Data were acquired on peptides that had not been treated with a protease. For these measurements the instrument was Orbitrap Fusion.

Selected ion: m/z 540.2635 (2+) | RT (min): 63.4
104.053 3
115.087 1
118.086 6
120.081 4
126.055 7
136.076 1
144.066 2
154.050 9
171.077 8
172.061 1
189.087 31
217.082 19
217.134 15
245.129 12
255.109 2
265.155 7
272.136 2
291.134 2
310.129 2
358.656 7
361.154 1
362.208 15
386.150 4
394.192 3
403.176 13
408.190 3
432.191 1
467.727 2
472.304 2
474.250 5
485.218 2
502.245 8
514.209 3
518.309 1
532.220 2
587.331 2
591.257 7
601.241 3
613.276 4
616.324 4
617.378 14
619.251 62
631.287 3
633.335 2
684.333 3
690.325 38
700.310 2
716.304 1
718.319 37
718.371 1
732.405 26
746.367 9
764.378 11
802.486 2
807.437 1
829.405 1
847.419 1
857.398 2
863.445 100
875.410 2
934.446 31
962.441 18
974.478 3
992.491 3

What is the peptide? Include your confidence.
SEMDRVPFV - high, 99%

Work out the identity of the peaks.
863.445 -> y7, 619.251 -> b5, 690.325 -> a6, 718.319 -> b6, 934.446 -> a8, 189.087 -> a2, 732.405 -> y6, 217.082 -> b2, 962.441 -> b8, 217.134 -> int(PF-CO), 362.208 -> y3, 617.378 -> y5, 403.176 -> int(MDR), 245.129 -> int(PF), 502.245 -> int(MDRV), 591.257 -> a5, 265.155 -> y2, 118.086 -> y1, 120.081 -> Imm-F, 408.190 -> b7^2, 104.053 -> Imm-M, 974.478 -> y8-H2O, 601.241 -> b5-H2O, 992.491 -> y8, 310.129 -> b5^2, 700.310 -> b6-H2O, 532.220 -> int(EMDR), 272.136 -> int(DR)

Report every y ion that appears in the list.
y1, y2, y3, y5, y6, y7 and y8.

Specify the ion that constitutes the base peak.
Assignment for m/z 863.445: y7, i.e. the last 7 residues (MDRVPFV), charge 1+.